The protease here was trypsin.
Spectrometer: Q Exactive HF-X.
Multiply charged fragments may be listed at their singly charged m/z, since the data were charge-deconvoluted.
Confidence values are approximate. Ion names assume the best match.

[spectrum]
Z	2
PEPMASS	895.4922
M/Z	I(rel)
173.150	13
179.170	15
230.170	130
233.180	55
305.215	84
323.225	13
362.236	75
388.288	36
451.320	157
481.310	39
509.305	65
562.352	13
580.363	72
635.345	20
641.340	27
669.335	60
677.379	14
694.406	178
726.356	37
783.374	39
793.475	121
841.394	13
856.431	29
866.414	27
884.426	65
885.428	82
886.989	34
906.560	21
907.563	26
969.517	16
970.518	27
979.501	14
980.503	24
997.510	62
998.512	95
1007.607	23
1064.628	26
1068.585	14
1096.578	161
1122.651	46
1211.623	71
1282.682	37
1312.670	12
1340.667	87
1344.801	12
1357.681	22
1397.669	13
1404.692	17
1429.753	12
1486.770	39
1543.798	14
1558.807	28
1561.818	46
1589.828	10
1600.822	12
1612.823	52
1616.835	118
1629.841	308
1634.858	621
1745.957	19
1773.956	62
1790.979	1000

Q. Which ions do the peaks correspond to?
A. 451.32 -> y1 +K[+304.2071] | 580.36 -> y2 +E | 694.41 -> y3 +N | 793.48 -> y4 +V | 906.56 -> y5 +I | 1007.61 -> y6 +T | 1064.63 -> y7 +G | 641.34 -> y9++ +C[+57.0215]G | 362.24 -> b1 +[+304.2071]-G | 509.31 -> b2 +F | 669.34 -> b3 +C[+57.0215] | 726.36 -> b4 +G | 783.37 -> b5 +G | 884.43 -> b6 +T | 997.51 -> b7 +I | 1096.58 -> b8 +V | 562.35 -> y2-H2O | 677.38 -> y3-NH3 | 866.41 -> b6-H2O | 979.50 -> b7-H2O | 481.31 -> a2 | 856.43 -> a6 | 969.52 -> a7 | 1068.59 -> a8 | 305.22 -> whole tag

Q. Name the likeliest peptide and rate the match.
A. [+304.2071]-GFC[+57.0215]GGTIVNEK[+304.2071] (0.99)

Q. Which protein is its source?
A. Coagulation factor IX (LOC103058462, A0A9F2QY53), residues 248 to 258.

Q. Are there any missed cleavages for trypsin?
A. No missed sites.

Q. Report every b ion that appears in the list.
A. b1, b2, b3, b4, b5, b6, b7 and b8.